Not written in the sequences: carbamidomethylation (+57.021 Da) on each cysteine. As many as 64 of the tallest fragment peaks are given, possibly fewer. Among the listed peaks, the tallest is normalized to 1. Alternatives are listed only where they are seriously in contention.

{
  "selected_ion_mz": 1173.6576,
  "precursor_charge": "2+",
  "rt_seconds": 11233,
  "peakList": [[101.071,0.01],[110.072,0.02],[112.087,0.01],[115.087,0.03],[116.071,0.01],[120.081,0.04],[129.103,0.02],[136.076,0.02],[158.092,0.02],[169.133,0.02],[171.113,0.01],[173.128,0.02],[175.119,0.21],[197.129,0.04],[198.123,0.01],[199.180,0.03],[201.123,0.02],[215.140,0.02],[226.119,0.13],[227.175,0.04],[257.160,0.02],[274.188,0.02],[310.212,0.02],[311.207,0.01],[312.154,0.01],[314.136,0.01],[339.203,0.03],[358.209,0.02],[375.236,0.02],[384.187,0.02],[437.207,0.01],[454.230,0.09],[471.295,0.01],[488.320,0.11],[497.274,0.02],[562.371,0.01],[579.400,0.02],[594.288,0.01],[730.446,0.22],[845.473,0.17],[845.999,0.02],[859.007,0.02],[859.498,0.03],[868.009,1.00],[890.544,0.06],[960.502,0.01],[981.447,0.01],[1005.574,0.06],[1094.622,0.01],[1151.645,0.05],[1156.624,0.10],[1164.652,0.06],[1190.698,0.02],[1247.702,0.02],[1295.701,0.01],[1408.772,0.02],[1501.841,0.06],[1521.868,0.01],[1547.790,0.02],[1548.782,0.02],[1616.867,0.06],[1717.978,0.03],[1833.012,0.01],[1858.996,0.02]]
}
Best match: GTPQIDPVLLRPVDDLELTVR (very high, 99%)
Modifications: none | Chemical formula: C104H176N28O33 | Mass error: +2.2 ppm | Cleavages seen: 12 of 20 | Species: Bordetella bronchiseptica | Observed mass: 2345.301 Da
Ion assignments:
175.119 y1 +R
274.188 y2 +V
375.236 y3 +T
488.320 y4 +L
730.446 y6 +LE
845.473 y7 +D
960.502 y8 +D
1156.624 y10 +PV
868.009 y15^2
1094.622 y19^2
384.187 b4
497.274 b5 +I
1190.698 b11
1501.841 b14 +PVD
1616.867 b15 +D
1858.996 b17 +LE
158.092 y1-NH3
257.160 y2-NH3
358.209 y3-NH3
471.295 y4-NH3
1295.701 y11-NH3
1408.772 y12-NH3
1521.868 y13-NH3
1717.978 y15-NH3
859.007 y15-H2O^2
859.498 y15-NH3^2
1833.012 y16-NH3
594.288 b6-H2O
1164.652 prec-H2O^2
169.133 int PV-CO
173.128 int TV-CO
197.129 int PV
198.123 int PQ-CO
199.180 int LL-CO
201.123 int TV
215.140 int LT
226.119 int PQ
227.175 int LL
310.212 int PVL
312.154 int DPV
339.203 int PQI
454.230 int PQID
579.400 int PVLLR
101.071 Q immonium
112.087 R-NH3 immonium

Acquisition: Source organism: Bordetella bronchiseptica. French press lysis; ultracentrifugation into soluble and insoluble fractions; short SDS-PAGE stacking, one gel slice per sample, in-gel trypsin digestion; nanoLC C18 500 mm, 170 min gradient; Q Exactive HCD top-15 DDA. The proteins were cleaved with trypsin. The instrument in this experiment was Q Exactive.